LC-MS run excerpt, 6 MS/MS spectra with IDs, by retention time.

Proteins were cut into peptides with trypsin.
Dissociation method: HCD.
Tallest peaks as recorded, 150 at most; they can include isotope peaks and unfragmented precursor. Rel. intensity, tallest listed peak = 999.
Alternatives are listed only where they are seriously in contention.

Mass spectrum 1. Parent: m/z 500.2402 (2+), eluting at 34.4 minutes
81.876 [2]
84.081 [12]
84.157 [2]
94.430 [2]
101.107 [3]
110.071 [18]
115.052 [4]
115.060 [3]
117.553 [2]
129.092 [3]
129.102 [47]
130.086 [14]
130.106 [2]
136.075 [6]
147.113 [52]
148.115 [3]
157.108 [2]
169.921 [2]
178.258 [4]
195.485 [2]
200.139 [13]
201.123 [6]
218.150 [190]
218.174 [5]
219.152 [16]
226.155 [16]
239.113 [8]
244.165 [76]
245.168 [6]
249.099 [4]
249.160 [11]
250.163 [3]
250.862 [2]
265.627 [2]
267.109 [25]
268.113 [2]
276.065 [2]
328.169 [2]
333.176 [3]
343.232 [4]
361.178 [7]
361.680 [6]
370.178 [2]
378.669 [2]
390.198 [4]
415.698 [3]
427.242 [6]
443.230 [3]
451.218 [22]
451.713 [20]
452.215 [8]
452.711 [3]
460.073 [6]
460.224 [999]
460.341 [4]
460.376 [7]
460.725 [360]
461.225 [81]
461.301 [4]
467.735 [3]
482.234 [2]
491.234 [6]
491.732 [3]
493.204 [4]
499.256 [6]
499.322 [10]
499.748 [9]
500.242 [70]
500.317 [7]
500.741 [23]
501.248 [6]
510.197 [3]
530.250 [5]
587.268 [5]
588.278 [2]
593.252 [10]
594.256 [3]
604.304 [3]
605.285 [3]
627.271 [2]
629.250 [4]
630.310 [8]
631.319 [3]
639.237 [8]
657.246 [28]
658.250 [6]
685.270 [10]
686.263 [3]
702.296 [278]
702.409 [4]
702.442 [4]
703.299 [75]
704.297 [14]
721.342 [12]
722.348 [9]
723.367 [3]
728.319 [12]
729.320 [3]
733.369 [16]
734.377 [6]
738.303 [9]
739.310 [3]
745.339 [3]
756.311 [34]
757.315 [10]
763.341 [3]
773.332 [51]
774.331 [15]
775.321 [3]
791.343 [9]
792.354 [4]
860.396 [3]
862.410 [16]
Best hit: HESSSEVPK, 90%
Error: -1.0 ppm
Share of listed intensity explained: 19%
Peak assignments: y1 147.113; y2 244.165; y3 343.232; y7 733.369; y8 862.410; b2 267.109; b6 657.246; b7 756.311; y1-H2O 129.102; y1-NH3 130.086; y2-H2O 226.155; b2-H2O 249.099; b5-H2O 510.197; b6-H2O 639.237; b7-H2O 738.303; a2 239.113; a6 629.250; a7 728.319; precursor-H2O²⁺ 491.234; precursor²⁺ 500.242; Imm-K-NH3 84.081; Imm-K 101.107; Imm-H 110.071; y1-H2O 13C 130.106; y1 13C 148.115; y2 13C 245.168; b2 13C 268.113; precursor-H2O²⁺ 13C 491.732; precursor²⁺ 13C 500.741; b6 13C 658.250; a7 13C 729.320; y7 13C 734.377; b7-H2O 13C 739.310; b7 13C 757.315

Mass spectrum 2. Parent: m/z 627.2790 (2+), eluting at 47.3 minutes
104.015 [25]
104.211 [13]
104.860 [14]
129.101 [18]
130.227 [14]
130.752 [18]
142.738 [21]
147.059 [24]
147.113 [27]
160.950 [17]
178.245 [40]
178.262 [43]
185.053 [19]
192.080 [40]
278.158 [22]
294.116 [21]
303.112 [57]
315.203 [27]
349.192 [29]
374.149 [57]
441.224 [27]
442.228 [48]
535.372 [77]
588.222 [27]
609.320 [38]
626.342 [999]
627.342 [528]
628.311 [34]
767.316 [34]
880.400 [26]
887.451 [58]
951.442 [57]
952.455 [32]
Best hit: C[+71.0371]QALTENEM[+15.9949]K, 90%
Peak assignments: y1 147.113; y6 767.316; y7 880.400; y8 951.442; b2 303.112; b3 374.149; y1-H2O 129.101; y8-CH4SO 887.451; a1 147.059

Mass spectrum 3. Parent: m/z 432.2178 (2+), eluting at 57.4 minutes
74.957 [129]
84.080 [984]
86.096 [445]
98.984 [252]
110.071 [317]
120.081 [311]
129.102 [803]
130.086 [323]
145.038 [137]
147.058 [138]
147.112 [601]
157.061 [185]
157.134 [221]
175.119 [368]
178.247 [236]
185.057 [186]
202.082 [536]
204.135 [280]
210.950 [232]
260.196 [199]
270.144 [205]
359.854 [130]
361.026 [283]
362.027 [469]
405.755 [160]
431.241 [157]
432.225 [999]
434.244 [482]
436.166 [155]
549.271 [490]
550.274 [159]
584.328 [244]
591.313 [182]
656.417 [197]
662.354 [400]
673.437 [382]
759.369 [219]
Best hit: SNLDC[+71.0371]IK, 90%
Peak assignments: y1 147.112; y2 260.196; y3 434.244; y4 549.271; y5 662.354; b2 202.082; y1-H2O 129.102; y1-NH3 130.086; y6-NH3 759.369; b2-NH3 185.057; Imm-K-NH3 84.080; Imm-L/I 86.096; y4 13C 550.274

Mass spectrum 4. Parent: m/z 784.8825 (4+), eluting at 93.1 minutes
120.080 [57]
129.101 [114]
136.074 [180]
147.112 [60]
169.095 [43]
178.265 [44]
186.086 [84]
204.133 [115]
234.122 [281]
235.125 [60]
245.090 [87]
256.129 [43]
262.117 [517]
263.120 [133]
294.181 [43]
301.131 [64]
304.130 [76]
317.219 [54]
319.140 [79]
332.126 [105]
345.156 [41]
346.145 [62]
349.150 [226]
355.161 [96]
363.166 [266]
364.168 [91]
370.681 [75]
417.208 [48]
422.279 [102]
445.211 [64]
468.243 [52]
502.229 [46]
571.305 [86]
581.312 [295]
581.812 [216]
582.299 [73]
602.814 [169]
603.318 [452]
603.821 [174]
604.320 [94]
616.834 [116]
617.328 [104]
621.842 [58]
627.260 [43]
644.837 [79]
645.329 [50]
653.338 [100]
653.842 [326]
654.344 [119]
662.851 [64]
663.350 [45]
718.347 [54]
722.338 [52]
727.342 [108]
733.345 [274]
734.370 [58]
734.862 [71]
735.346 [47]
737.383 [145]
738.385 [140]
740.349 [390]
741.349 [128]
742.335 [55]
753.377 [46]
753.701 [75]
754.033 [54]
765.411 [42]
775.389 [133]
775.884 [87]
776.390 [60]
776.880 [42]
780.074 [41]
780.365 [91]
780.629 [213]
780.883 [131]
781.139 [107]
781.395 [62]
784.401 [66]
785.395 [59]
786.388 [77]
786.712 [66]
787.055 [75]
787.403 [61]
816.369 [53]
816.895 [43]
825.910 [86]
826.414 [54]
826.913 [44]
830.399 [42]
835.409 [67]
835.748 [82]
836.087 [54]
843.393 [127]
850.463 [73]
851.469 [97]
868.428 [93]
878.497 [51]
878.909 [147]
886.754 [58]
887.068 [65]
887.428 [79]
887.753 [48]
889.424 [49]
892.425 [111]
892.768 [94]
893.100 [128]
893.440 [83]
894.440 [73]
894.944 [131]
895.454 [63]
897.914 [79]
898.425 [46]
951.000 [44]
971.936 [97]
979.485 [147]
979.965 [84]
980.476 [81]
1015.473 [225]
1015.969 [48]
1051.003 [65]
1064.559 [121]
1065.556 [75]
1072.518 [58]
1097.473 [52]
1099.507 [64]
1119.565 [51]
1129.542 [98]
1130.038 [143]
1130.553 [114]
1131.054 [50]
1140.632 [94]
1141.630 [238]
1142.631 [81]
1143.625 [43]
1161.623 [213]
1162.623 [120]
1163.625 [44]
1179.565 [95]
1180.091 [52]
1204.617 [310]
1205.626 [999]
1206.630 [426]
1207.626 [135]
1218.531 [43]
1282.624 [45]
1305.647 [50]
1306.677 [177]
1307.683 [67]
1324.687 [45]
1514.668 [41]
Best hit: QGYLGNFVNNEIHYYYPPVKPQGC[+71.0371]HK, 90%
Peak assignments: y1 147.112; y6 740.349; y6²⁺ 370.681; y7 868.428; y9 1064.559; y10 1161.623; y10²⁺ 581.312; y11 1324.687; y11²⁺ 662.851; y13²⁺ 825.910; y17²⁺ 1072.518; y18²⁺ 1129.542; y18³⁺ 753.377; y20³⁺ 835.409; y22³⁺ 892.425; b2 186.086; b3 349.150; b7 780.365; y1-H2O 129.101; b3-NH3 332.126; b4-NH3 445.211; b5-NH3 502.229; b11-H2O 1218.531; b13-H2O²⁺ 734.862; b13-NH3²⁺ 735.346; b14-H2O²⁺ 816.369; b15-H2O²⁺ 897.914; precursor-NH3⁴⁺ 780.629; internal PPV 294.181; internal GNF 319.140; Imm-F 120.080; Imm-Y 136.074; y10²⁺ 13C 581.812; y11²⁺ 13C 663.350; y6 13C 741.349; precursor-NH3⁴⁺ 13C 780.883; precursor-NH3⁴⁺ 13C2 781.139; precursor-NH3⁴⁺ 13C3 781.395; y13²⁺ 13C 826.414; y13²⁺ 13C2 826.913; y20³⁺ 13C 835.748; y20³⁺ 13C2 836.087; y9 13C 1065.556; y18²⁺ 13C 1130.038; y10 13C 1162.623; y10 13C2 1163.625

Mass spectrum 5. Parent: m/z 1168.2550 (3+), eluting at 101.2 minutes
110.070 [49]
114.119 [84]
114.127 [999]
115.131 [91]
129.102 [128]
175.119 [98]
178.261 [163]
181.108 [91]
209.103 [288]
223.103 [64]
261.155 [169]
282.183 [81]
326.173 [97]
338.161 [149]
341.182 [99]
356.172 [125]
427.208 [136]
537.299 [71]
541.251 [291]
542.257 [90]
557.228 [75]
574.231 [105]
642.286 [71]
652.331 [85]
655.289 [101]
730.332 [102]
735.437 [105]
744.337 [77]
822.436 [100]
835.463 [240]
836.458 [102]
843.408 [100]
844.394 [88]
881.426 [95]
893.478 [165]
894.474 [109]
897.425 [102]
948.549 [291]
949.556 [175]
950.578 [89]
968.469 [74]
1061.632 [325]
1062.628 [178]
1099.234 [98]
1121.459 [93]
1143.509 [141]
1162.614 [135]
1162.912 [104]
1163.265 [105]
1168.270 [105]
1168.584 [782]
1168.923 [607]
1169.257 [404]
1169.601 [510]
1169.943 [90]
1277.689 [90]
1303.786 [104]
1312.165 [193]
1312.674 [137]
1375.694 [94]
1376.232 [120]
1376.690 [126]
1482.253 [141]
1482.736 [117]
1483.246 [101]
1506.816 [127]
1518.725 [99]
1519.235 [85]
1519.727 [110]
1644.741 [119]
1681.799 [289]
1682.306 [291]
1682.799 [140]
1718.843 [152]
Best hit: HAFANPDKPALIYEADDESDNKIITFGELLR, 90%
Error: +0.4 ppm
Share of listed intensity explained: 26%
Peak assignments: y1 175.119; y7 835.463; y8 948.549; y9 1061.632; y11 1303.786; y17²⁺ 968.469; y24²⁺ 1375.694; b2 209.103; b3 356.172; b4 427.208; b5 541.251; b8 881.426; b11 1162.614; b3-H2O 338.161; a2 181.108; internal PAL 282.183; internal PDK 341.182; Imm-H 110.070; b5 13C 542.257; y8 13C 949.556; y9 13C 1062.628

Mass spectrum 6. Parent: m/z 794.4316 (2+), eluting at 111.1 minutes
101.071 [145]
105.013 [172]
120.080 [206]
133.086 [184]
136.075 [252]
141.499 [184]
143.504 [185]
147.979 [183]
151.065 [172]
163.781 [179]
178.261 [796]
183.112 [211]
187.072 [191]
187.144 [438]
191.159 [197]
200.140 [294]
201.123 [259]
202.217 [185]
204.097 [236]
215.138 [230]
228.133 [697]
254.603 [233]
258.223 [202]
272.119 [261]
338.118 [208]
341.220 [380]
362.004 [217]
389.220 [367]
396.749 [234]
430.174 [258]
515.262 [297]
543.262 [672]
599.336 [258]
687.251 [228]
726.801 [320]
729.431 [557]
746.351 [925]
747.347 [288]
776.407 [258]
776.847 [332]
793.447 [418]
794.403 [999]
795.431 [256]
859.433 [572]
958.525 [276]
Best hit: GAVLQFILPSMNLAN, 90%
Error: -0.3 ppm
Share of listed intensity explained: 38%
Peak assignments: y2 204.097; y7 746.351; y8 859.433; b3 228.133; b4 341.220; b7 729.431; y2-NH3 187.072; a2 101.071; a3 200.140; internal LQF 389.220; internal PSMN 430.174; internal PSMNL 543.262; Imm-F 120.080